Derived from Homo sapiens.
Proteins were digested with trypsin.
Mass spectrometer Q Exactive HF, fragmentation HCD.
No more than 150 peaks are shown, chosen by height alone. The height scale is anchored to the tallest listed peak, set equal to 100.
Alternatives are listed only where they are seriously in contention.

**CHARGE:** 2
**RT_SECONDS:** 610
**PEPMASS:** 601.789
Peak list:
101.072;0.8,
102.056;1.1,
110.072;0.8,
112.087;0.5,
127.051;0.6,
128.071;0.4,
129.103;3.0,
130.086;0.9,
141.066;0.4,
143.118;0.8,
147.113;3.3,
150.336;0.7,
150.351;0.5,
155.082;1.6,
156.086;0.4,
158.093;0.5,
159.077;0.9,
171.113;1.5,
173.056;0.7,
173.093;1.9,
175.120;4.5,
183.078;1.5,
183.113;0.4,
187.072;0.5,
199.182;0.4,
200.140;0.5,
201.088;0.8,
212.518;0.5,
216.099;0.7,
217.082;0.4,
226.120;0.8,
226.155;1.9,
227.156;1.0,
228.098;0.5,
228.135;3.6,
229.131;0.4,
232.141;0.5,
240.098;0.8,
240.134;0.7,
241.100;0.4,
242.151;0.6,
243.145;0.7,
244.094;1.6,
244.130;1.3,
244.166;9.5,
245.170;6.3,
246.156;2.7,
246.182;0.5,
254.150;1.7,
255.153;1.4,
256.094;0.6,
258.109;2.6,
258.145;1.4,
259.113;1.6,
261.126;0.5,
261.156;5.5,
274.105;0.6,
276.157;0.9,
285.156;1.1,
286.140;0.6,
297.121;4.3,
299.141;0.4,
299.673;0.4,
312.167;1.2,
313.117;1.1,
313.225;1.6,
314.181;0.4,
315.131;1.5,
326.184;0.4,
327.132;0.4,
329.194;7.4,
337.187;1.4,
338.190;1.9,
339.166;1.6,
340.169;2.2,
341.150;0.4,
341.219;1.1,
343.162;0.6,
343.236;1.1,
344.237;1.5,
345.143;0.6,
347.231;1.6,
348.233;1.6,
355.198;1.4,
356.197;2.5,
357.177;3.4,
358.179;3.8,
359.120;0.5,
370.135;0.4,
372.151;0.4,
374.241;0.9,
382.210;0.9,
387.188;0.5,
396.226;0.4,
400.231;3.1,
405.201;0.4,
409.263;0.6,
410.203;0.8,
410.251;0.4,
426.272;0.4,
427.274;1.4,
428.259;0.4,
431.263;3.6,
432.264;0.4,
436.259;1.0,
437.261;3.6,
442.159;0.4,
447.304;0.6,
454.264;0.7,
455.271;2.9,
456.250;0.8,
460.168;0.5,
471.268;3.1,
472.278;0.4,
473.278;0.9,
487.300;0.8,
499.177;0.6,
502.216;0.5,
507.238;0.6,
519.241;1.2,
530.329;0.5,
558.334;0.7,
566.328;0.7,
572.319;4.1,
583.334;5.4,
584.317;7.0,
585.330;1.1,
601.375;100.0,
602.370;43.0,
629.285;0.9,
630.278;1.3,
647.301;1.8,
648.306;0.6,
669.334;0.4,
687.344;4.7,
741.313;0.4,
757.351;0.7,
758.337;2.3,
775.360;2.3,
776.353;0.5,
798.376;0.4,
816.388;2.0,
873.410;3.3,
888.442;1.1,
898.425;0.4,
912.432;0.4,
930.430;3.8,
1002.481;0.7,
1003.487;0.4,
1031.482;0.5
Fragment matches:
- y1, 147.11
- y2, 276.16
- y3, 405.20
- y4, 519.24
- y5, 647.30
- y6, 775.36
- y7, 888.44
- y8, 1002.48
- b2, 201.09
- b3, 315.13
- b7, 798.38
- y1-H2O, 129.10
- y1-NH3, 130.09
- y2-H2O, 258.15
- y3-H2O, 387.19
- y4-NH3, 502.22
- y5-H2O, 629.29
- y5-NH3, 630.28
- y6-H2O, 757.35
- y6-NH3, 758.34
- b2-H2O, 183.08
- b3-H2O, 297.12
- b4-H2O, 410.20
- a1, 102.06
- a2, 173.09
- Q immonium, 101.07
- y5 13C, 648.31
- y8 13C, 1003.49
Potential peptides: {"EANLQQNEEK": 0.99}
Formula: C48H79N15O21
Monoisotopic mass: 1201.5575 Da
Backbone bonds with an ion: 8 of 9
Protein's organism: Homo sapiens
Neutral mass: 1201.563 Da
Residues whose order the peaks leave open: E1-A2
Likely also present: GDTGGEDTAAPGR, charge 2, m/z 602.27; its peaks: b2 173.06, y1 175.12, y2 232.14, b3 274.11, y3 329.19, y4 400.23, y5 471.27, y6 572.32, y7 687.34, y8 816.39, y9 873.41, y10 930.43, y11 1031.48